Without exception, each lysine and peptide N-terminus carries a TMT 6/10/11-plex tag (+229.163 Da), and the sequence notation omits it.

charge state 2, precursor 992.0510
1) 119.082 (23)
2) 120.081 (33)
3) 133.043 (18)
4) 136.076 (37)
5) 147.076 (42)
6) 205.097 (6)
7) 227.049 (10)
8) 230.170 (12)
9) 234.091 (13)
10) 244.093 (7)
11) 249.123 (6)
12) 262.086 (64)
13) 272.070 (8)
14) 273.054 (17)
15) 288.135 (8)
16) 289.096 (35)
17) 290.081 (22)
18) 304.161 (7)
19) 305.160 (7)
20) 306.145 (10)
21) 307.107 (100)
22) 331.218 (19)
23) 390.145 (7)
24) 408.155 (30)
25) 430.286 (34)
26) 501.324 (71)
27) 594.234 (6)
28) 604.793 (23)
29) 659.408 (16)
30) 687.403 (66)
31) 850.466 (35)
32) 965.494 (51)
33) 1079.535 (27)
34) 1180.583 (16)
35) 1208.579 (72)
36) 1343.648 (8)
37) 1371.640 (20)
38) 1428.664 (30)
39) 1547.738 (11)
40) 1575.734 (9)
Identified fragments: 230.17 is intact tag; 304.16 is y(2); 430.29 is a(2)
Assignment: VEVAIAPDLQVVTDER
Probability: 0.60
Precursor neutral mass: 1982.087 Da

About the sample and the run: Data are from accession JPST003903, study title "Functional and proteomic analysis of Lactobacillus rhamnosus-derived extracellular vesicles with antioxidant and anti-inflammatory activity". Species sampled: Lacticaseibacillus rhamnosus. Conditions of this sample: strain: BS-Pro-8 (KCTC 15876BP); material: bacterial vesicles (extracellular vesicles and cell-derived vesicles, pooled); method: TMT 6-plex, nano-LC C18, Orbitrap Exploris 480; tmt channels: extracellular vesicles and cell-derived vesicles. Digestion enzyme: trypsin. The method of fragmentation was HCD.